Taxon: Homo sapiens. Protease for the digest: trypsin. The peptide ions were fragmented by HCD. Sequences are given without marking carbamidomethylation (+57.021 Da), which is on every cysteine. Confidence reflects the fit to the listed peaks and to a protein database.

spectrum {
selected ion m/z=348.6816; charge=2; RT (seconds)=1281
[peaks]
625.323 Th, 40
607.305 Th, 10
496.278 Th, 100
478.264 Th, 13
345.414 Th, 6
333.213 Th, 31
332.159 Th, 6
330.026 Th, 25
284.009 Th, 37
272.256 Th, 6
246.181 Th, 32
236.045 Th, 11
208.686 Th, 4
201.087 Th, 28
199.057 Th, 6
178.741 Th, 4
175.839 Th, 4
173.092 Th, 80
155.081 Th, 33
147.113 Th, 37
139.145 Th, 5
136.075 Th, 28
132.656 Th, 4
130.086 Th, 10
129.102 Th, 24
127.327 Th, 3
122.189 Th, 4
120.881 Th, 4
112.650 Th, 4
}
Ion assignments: 147.113 is y1, 246.181 is y2, 333.213 is y3, 496.278 is y4, 625.323 is y5, 201.087 is b2, 129.102 is y1-18, 130.086 is y1-17, 478.264 is y4-18, 607.305 is y5-18, 173.092 is a2, 136.075 is immonium Y
Match: AEYSVK
ID confidence: almost certain, 99%
Next best: none
PTMs: none; Molecular formula: C31H49N7O11; Calculated mass: 695.3490 Da; Mass error: -0.5 ppm; Protein: BTB/POZ domain-containing protein 6 (BTBD6, Q96KE9); Location: 436-441; Observed mass: 695.349 Da; Residues whose order the peaks leave open: none